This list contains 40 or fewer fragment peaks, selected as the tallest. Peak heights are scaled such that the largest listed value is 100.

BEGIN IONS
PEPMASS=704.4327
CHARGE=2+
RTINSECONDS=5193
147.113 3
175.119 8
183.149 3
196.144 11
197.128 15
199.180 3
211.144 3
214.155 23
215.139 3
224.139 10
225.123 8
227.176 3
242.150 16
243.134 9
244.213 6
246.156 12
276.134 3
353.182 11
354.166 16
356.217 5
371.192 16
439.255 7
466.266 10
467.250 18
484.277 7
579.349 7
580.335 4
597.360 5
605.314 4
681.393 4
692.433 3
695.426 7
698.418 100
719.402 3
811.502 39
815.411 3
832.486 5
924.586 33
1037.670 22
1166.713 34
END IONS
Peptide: QLELLIPIIEAR
Estimated confidence: near certain
PTMs: none
Formula: C65H114N16O18
Calculated mass: 1406.8497 Da
Share of listed intensity explained: 88%
Protein's organism: Entamoeba histolytica
Assignments: {"698.418": "y6+", "811.502": "y7+", "1166.713": "y10+", "924.586": "y8+", "214.155": "a2+", "1037.670": "y9+", "467.250": "b4-NH3+", "354.166": "b3-NH3+", "371.192": "b3+", "242.150": "b2+", "246.156": "y2+", "353.182": "b3-H2O+", "224.139": "b2-H2O+", "466.266": "b4-H2O+", "243.134": "LE internal", "225.123": "b2-NH3+", "175.119": "y1+", "579.349": "b5-H2O+", "484.277": "b4+", "695.426": "precursor-H2O++", "356.217": "LEL internal", "597.360": "b5+", "681.393": "y6-NH3+", "580.335": "b5-NH3+", "227.176": "LL internal", "211.144": "IP internal", "199.180": "LL-CO internal", "692.433": "b6-H2O+", "215.139": "LE-CO internal", "183.149": "IP-CO internal"}

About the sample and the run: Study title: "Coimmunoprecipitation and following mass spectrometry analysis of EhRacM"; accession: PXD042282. Sample source (organism): Entamoeba histolytica HM-1:IMSS. Experimental condition: strain: HM-1:IMSS; material: trophozoites; genotype: empty vector (pEhEx-HA mock); treatment: DSP crosslinking; medium: BIS medium; extract: anti-HA co-immunoprecipitation eluate. Peptides were produced with trypsin as the protease. Acquisition was done on Orbitrap Fusion Lumos.